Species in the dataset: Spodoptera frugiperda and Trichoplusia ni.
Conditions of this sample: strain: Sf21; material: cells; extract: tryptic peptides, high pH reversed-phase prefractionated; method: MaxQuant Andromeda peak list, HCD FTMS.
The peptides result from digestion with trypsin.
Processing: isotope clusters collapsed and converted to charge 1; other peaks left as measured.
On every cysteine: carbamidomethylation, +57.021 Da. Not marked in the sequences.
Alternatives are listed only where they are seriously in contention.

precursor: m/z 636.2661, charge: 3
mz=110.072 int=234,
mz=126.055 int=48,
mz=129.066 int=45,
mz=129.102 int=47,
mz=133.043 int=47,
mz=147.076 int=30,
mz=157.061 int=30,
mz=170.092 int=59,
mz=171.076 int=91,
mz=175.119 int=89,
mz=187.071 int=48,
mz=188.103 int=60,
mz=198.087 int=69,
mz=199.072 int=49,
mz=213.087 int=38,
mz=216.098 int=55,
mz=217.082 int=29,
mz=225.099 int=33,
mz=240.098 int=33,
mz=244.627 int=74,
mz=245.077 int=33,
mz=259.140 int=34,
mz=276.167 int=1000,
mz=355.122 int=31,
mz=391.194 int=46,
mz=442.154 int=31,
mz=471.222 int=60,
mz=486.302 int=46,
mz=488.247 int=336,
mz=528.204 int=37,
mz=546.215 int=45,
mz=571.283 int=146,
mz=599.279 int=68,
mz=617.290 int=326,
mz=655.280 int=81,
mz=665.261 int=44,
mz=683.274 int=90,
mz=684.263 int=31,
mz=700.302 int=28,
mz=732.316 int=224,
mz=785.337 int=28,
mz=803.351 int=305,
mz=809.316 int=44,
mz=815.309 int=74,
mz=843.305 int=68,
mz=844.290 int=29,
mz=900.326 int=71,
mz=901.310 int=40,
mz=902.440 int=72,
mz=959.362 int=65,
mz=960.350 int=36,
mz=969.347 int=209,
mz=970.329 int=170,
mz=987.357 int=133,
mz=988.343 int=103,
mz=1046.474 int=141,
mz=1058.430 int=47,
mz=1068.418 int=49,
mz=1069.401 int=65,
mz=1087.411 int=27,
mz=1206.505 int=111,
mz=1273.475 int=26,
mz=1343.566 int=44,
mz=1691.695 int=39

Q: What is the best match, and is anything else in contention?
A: QSSSSSHCGSVADEPDTR
Probability: 99%

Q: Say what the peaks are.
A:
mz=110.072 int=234 [immonium H],
mz=126.055 int=48 [?],
mz=129.066 int=45 [?],
mz=129.102 int=47 [?],
mz=133.043 int=47 [immonium C(cam)],
mz=147.076 int=30 [?],
mz=157.061 int=30 [?],
mz=170.092 int=59 [?],
mz=171.076 int=91 [?],
mz=175.119 int=89 [y1],
mz=187.071 int=48 [int AD],
mz=188.103 int=60 [a2],
mz=198.087 int=69 [b2-H2O],
mz=199.072 int=49 [b2-NH3],
mz=213.087 int=38 [int PD],
mz=216.098 int=55 [b2],
mz=217.082 int=29 [int DT],
mz=225.099 int=33 [int SH],
mz=240.098 int=33 [?],
mz=244.627 int=74 [y4^2],
mz=245.077 int=33 [int DE],
mz=259.140 int=34 [y2-NH3],
mz=276.167 int=1000 [y2],
mz=355.122 int=31 [?],
mz=391.194 int=46 [y3],
mz=442.154 int=31 [?],
mz=471.222 int=60 [y4-NH3],
mz=486.302 int=46 [?],
mz=488.247 int=336 [y4],
mz=528.204 int=37 [?],
mz=546.215 int=45 [b6-H2O],
mz=571.283 int=146 [?],
mz=599.279 int=68 [y5-H2O],
mz=617.290 int=326 [y5],
mz=655.280 int=81 [?],
mz=665.261 int=44 [?],
mz=683.274 int=90 [b7-H2O],
mz=684.263 int=31 [b7-NH3],
mz=700.302 int=28 [?],
mz=732.316 int=224 [y6],
mz=785.337 int=28 [y7-H2O],
mz=803.351 int=305 [y7],
mz=809.316 int=44 [?],
mz=815.309 int=74 [?],
mz=843.305 int=68 [b8-H2O],
mz=844.290 int=29 [b8-NH3],
mz=900.326 int=71 [b9-H2O],
mz=901.310 int=40 [b9-NH3],
mz=902.440 int=72 [?],
mz=959.362 int=65 [?],
mz=960.350 int=36 [?],
mz=969.347 int=209 [?],
mz=970.329 int=170 [?],
mz=987.357 int=133 [b10-H2O],
mz=988.343 int=103 [b10-NH3],
mz=1046.474 int=141 [y10],
mz=1058.430 int=47 [?],
mz=1068.418 int=49 [?],
mz=1069.401 int=65 [?],
mz=1087.411 int=27 [b11-NH3],
mz=1206.505 int=111 [y11],
mz=1273.475 int=26 [b13-NH3],
mz=1343.566 int=44 [y12],
mz=1691.695 int=39 [y16]